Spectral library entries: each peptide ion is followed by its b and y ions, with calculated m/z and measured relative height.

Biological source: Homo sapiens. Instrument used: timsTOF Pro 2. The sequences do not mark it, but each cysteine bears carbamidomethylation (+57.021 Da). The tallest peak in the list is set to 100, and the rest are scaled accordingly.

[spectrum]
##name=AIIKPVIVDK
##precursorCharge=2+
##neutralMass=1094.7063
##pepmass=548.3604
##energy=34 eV
|MZ|Int.|Ion|
|-----|-----|-----|
|262.140|32|y2|
|361.208|32|y3|
|474.292|27|y4|
|523.360|34|b5|
|573.361|35|y5|
|622.429|51|b6|
|670.413|100|y6|
|735.513|14|b7|
|798.508|34|y7|
|911.592|2|y8|
|949.608|23|b9|
|1024.677|6|y9|

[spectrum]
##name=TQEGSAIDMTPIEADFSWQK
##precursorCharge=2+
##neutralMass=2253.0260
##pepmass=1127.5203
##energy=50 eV
|MZ|Int.|Ion|
|-----|-----|-----|
|359.156|86|b3|
|416.178|77|b4|
|461.251|69|y3|
|503.210|52|b5|
|548.283|93|y4|
|574.247|84|b6|
|687.331|97|b7|
|695.351|73|y5|
|802.358|56|b8|
|810.378|52|y6|
|881.415|50|y7|
|933.398|68|b9|
|1034.446|94|b10|
|1123.542|100|y9|
|1220.595|58|y10|
|1321.642|56|y11|
|1452.683|53|y12|
|1567.710|61|y13|

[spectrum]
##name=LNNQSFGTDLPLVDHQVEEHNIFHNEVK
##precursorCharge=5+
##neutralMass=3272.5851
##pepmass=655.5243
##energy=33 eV
|MZ|Int.|Ion|
|-----|-----|-----|
|342.177|69|b3|
|470.236|58|b4|
|489.267|47|y4|
|557.268|59|b5|
|569.294|67|y9 2+|
|626.326|100|y5|
|773.394|67|y6|
|862.405|57|b8|
|880.429|28|y14 2+|
|886.478|41|y7|
|977.432|59|b9|
|987.477|81|y16 2+|
|1000.521|23|y8|
|1044.019|10|y17 2+|
|1092.545|25|y18 2+|
|1494.734|40|y12|

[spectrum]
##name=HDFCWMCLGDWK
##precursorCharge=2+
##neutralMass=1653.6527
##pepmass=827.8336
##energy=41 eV
|MZ|Int.|Ion|
|-----|-----|-----|
|333.192|100|y2|
|400.162|100|b3|
|505.241|66|y4|
|560.192|55|b4|
|618.325|32|y5|
|746.271|80|b5|
|778.355|21|y6|
|877.312|58|b6|
|909.396|52|y7|
|1037.343|24|b7|
|1095.475|55|y8|
|1150.427|28|b8|
|1255.506|35|y9|
|1322.475|82|b10|
|1402.574|16|y10|
|1517.601|55|y11|

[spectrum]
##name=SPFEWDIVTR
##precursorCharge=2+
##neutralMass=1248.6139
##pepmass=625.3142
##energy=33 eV
|MZ|Int.|Ion|
|-----|-----|-----|
|375.235|61|y3|
|461.203|6|b4|
|488.319|89|y4|
|603.346|64|y5|
|647.282|24|b5|
|789.425|100|y6|
|875.393|32|b7|
|918.468|52|y7|
|1065.536|83|y8|
|1162.589|5|y9|

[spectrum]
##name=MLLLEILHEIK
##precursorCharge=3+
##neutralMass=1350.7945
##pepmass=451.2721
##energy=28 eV
|MZ|Int.|Ion|
|-----|-----|-----|
|497.800|100|y8 2+|
|526.298|89|y4|
|600.343|69|b5|
|639.382|49|y5|
|752.466|52|y6|
|881.509|65|y7|
|994.593|81|y8|

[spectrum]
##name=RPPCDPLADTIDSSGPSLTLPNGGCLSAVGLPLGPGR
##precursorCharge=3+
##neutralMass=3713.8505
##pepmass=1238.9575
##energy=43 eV
|MZ|Int.|Ion|
|-----|-----|-----|
|386.215|71|y4|
|596.352|85|y6|
|766.457|58|y8|
|811.428|95|y17 2+|
|865.525|55|y9|
|936.562|79|y10|
|990.970|100|b19 2+|
|1095.589|85|y23 2+|
|1210.082|98|b24 2+|
|1236.604|20|b11|
|1440.232|92|y30 2+|
|1475.208|70|b29 2+|
|1525.695|24|b14|
|1665.329|56|b33 2+|

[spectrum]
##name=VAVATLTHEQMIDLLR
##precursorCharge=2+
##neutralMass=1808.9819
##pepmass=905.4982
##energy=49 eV
|MZ|Int.|Ion|
|-----|-----|-----|
|442.266|96|b5|
|516.314|100|y4|
|793.457|61|b8|
|888.497|98|y7|
|1017.540|82|y8|
|1050.558|61|b10|
|1154.599|55|y9|
|1255.646|92|y10|
|1368.730|57|y11|
|1469.778|66|y12|
|1540.815|61|y13|

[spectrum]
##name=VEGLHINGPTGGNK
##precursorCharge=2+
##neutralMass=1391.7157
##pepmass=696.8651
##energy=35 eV
|MZ|Int.|Ion|
|-----|-----|-----|
|229.118|61|b2|
|375.199|69|y4|
|399.224|77|b4|
|536.283|42|b5|
|573.299|54|y6|
|630.321|91|y7|
|649.367|60|b6|
|744.363|71|y8|
|857.448|25|y9|
|994.506|29|y10|
|1132.575|100|b12|
|1164.612|13|y12|
|1246.617|77|b13|

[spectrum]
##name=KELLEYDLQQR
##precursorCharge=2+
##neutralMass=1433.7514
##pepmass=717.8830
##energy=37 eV
|MZ|Int.|Ion|
|-----|-----|-----|
|303.178|46|y2|
|371.229|50|b3|
|431.236|50|y3|
|484.313|33|b4|
|544.320|71|y4|
|613.356|41|b5|
|659.347|41|y5|
|822.410|40|y6|
|951.453|21|y7|
|1064.537|100|y8|
|1177.621|23|y9|
|1306.664|27|y10|

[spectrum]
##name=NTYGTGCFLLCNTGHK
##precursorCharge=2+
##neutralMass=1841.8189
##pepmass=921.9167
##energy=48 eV
|MZ|Int.|Ion|
|-----|-----|-----|
|284.172|30|y2|
|379.161|66|b3|
|436.183|68|b4|
|442.241|22|y4|
|537.230|45|b5|
|556.284|63|y5|
|594.252|20|b6|
|716.314|78|y6|
|829.398|100|y7|
|901.351|55|b8|
|942.483|40|y8|
|1014.435|29|b9|
|1089.551|40|y9|
|1127.519|9|b10|
|1249.582|30|y10|
|1306.603|61|y11|
|1407.651|33|y12|
|1464.672|28|y13|
|1627.736|12|y14|

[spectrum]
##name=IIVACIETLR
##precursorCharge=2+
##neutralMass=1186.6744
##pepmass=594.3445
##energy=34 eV
|MZ|Int.|Ion|
|-----|-----|-----|
|326.244|60|b3|
|389.251|37|y3|
|518.293|22|y4|
|557.312|18|b5|
|631.377|86|y5|
|791.408|90|y6|
|862.445|87|y7|
|900.486|25|b8|
|961.514|100|y8|
|1074.598|28|y9|